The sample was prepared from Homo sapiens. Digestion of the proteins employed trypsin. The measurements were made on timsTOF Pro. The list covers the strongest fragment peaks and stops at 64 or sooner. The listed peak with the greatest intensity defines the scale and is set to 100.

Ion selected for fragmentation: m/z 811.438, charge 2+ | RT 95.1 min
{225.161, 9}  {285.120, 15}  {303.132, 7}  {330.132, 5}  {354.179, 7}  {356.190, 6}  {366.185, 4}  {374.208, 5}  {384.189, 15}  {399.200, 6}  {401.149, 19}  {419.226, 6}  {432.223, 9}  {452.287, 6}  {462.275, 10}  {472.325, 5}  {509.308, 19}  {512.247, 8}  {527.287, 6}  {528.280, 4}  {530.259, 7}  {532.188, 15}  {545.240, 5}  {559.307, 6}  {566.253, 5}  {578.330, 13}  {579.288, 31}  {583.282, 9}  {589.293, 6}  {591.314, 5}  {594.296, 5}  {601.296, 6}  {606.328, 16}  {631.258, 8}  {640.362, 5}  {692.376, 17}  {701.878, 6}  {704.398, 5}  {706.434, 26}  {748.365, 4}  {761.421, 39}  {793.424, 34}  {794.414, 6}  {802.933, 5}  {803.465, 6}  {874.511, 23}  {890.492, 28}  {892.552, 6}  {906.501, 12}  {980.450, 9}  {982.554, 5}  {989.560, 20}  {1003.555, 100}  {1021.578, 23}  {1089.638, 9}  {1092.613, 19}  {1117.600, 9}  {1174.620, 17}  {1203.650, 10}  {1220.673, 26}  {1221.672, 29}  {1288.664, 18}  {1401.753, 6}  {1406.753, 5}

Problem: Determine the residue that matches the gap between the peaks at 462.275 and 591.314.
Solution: The gap equals 129.039 and corresponds to glutamate (E), which has a residue mass of 129.043.

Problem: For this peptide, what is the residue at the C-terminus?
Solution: Lysine, i.e. K.

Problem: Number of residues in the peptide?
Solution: Residues: 15.

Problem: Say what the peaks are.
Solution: 462.28 -> y4; 591.31 -> y5; 704.40 -> y6; 761.42 -> y7; 874.51 -> y8; 1021.58 -> y9; 1092.61 -> y10; 1220.67 -> y11; 303.13 -> b3; 530.26 -> b5; 601.30 -> b6; 748.37 -> b7; 1003.56 -> y9-18; 1203.65 -> y11-17; 285.12 -> b3-18; 384.19 -> b4-18; 512.25 -> b5-18; 583.28 -> b6-18; 802.93 -> p-17^2; 1221.67 -> y11 M+1

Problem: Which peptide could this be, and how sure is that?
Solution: TNSVQAFLGLEMLAK (0.99)

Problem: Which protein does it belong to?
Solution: Synaptojanin-1 (SYNJ1, O43426), residues 390 to 404.

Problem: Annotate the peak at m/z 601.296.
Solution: At m/z 601.296: b6, corresponding to the first 6 residues (TNSVQA), charge 1+.

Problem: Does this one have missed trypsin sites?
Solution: No missed cleavages.

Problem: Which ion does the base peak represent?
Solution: The peak at m/z 1003.555 belongs to y9-18, i.e. the last 9 residues (FLGLEMLAK), charge 1+ after loss of water.